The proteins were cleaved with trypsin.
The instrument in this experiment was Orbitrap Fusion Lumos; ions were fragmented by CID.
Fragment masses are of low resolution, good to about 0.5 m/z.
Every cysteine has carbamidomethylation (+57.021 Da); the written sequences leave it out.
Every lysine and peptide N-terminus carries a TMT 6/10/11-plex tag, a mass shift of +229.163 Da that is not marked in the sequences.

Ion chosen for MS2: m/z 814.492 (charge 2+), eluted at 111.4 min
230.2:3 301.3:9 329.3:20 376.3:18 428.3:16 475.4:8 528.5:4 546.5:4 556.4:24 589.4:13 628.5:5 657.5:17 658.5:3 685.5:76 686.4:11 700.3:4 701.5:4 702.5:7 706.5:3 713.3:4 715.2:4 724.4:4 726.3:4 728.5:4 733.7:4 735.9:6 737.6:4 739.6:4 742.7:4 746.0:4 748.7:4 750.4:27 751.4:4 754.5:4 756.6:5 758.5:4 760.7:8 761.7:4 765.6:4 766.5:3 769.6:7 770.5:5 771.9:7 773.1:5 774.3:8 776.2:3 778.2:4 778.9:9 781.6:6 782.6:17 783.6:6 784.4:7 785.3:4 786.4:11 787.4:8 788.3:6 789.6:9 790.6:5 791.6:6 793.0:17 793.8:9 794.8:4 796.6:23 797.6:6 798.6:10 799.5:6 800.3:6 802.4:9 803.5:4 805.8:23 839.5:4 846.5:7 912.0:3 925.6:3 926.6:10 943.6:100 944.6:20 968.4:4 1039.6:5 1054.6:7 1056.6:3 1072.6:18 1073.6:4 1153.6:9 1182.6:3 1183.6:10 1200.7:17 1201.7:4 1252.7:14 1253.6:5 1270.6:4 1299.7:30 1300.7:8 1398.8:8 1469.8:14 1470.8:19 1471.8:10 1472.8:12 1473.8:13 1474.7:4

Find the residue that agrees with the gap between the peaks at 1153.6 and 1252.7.
It works out to 99.1, which fits valine (V) (residue mass 99.1).

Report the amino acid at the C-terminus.
K (lysine).

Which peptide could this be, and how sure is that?
1. VVQEPGSLNVK (confident)

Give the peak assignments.
y1 376.3
y2 475.4
y3 589.4
y4 702.5
y5 789.6
y6 846.5
y7 943.6
y8 1072.6
y9 1200.7
y10 1299.7
b1 329.3
b2 428.3
b3 556.4
b4 685.5
b5 782.6
b6 839.5
b8 1039.6
b9 1153.6
b10 1252.7
y7-H2O 925.6
y8-H2O 1054.6
y9-H2O 1182.6
y9-NH3 1183.6
a1 301.3
a4 657.5
a5 754.5
b7 or y7-NH3 926.6
precursor-H2O 2+ 805.8
b4 isotope 686.4
b5 isotope 783.6
y5 isotope 790.6
y7 isotope 944.6
y8 isotope 1073.6
y9 isotope 1201.7
b10 isotope 1253.6
y10 isotope 1300.7

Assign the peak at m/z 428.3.
For m/z 428.3, the assignment is b2: the first 2 residues (VV), charge 1+.

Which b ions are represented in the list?
b1, b2, b3, b4, b5, b6, b8, b9 and b10.